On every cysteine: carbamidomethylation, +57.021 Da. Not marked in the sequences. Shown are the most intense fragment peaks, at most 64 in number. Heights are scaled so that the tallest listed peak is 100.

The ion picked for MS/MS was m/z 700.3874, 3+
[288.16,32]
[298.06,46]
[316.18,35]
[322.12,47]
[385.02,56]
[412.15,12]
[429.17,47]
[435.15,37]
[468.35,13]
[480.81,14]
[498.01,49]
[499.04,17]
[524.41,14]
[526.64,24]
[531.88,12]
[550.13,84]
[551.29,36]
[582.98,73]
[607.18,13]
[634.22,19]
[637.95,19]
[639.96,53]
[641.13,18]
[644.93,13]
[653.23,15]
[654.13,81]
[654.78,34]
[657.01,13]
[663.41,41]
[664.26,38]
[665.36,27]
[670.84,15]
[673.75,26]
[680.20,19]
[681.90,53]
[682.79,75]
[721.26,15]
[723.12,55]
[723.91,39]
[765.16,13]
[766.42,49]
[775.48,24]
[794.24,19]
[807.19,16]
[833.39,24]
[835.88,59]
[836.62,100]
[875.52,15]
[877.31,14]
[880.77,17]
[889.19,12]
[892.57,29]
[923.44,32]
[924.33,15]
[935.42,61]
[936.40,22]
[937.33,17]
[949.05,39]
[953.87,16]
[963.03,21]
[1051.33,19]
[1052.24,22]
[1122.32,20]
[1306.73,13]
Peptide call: TTILPQPALLQEMLDIFR
Chance of being right: 99%
Mass error: -4.4 ppm; Bonds covered: 13 of 17; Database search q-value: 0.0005; Protein: alanine transaminase (PIBRA_LOCUS9335, A0A9P0TQG0); Location: 444-461; Order not shown by the fragments: P5-Q6, P7-L9
Assignments:
- a3, 288.16
- b3-H2O, 298.06
- b3, 316.18
- y2, 322.12
- b4, 429.17
- y3, 435.15
- b9++, 468.35
- y4, 550.13
- y4 13C, 551.29
- y9++, 582.98
- b12++, 653.23
- b6, 654.13
- y5, 663.41
- y12++, 723.12
- b14-H2O++, 766.42
- b14++, 775.48
- y6, 794.24
- b15++, 833.39
- y14++, 835.88
- y15++, 892.57
- y7, 923.44
- y7 13C, 924.33
- b9, 935.42
- b9 13C, 936.40
- y16++, 949.05
- b17++, 963.03
- y8, 1051.33

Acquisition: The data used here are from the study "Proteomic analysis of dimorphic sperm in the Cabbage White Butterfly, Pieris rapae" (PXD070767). This one is from Pieris rapae rapae. The protease used was trypsin. Which instrument and fragmentation? Orbitrap Fusion Lumos and CID. Expect fragment mass errors of up to 0.5 m/z.